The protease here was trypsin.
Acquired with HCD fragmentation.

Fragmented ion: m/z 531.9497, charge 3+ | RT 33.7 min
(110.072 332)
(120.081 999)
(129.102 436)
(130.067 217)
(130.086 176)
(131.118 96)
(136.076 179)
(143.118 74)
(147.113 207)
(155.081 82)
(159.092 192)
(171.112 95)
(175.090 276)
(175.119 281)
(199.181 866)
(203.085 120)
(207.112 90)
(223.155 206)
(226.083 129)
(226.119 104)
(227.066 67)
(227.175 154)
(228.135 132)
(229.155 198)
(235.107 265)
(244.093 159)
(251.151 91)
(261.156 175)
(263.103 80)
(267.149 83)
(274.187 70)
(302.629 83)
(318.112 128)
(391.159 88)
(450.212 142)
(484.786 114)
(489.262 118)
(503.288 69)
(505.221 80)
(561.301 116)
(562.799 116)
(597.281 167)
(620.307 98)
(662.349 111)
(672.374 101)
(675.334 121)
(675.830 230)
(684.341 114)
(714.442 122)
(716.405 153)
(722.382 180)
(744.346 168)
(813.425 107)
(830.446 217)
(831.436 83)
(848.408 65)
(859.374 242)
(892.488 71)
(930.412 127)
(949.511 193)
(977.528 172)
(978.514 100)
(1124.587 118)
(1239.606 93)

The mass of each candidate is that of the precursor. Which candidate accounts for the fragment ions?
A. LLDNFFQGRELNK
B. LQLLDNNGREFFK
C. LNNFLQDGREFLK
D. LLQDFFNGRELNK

Result: D, LLQDFFNGRELNK. Matching the b and y ions to the spectrum gives 6 for A, 3 for B, 2 for C and 13 for D.

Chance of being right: 99%
What each peak is:
120.08,immonium F
129.10,y1-H2O
130.09,y1-NH3
147.11,y1
199.18,a2
227.18,b2
261.16,y2
391.16,internal-QDF
489.26,y8²⁺
503.29,y4
562.80,y9²⁺
620.31,y10²⁺
675.33,y11-H2O²⁺
675.83,y11-NH3²⁺
684.34,y11²⁺
716.41,y6
813.43,y7-NH3
830.45,y7
977.53,y8
1124.59,y9
1239.61,y10